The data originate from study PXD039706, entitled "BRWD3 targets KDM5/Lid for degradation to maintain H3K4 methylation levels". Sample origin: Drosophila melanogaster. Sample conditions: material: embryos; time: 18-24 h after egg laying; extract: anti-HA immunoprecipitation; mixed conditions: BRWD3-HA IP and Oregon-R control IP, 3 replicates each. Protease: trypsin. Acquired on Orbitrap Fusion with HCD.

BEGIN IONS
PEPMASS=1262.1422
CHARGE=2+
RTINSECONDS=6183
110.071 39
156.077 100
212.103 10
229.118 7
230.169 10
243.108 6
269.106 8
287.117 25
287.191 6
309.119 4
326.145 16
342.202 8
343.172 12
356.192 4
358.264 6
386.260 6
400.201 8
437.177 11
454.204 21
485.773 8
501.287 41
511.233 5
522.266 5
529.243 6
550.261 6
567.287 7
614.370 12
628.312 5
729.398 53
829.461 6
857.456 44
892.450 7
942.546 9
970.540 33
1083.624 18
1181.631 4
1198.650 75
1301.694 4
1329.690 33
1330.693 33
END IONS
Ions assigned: 156.077 [y1], 287.117 [y2], 400.201 [y3], 529.243 [y4], 628.312 [y5], 287.191 [b1], 386.260 [b2], 501.287 [b3], 614.370 [b4], 729.398 [b5], 857.456 [b6], 970.540 [b7], 1083.624 [b8], 1198.650 [b9], 1329.690 [b10], 269.106 [y2-H2O], 511.233 [y4-H2O], 1181.631 [b9-NH3], 358.264 [a2], 829.461 [a6], 942.546 [a7], 1301.694 [a10], 212.103 [int. PN], 229.118 [int. DL], 243.108 [int. NQ], 326.145 [int. PNN], 342.202 [int. LLD], 356.192 [int. NQL], 454.204 [int. PNNQ], 567.287 [int. PNNQL], 110.071 [immonium H], 230.169 [intact tag], 1330.693 [b10 13C]
Best candidate: (+229.16)-GVDLDQLLDMPNNQLVELMH (99%)
Mods: a TMT 6/10/11-plex tag on the N-terminus; Formula: C106[13C]4H180N27[15N]O35S2; Theoretical neutral mass: 2522.2712 Da; Explained intensity: 92%; From protein: 40S ribosomal protein S15 (RpS15, Q7JZW2); Position in protein: 22-41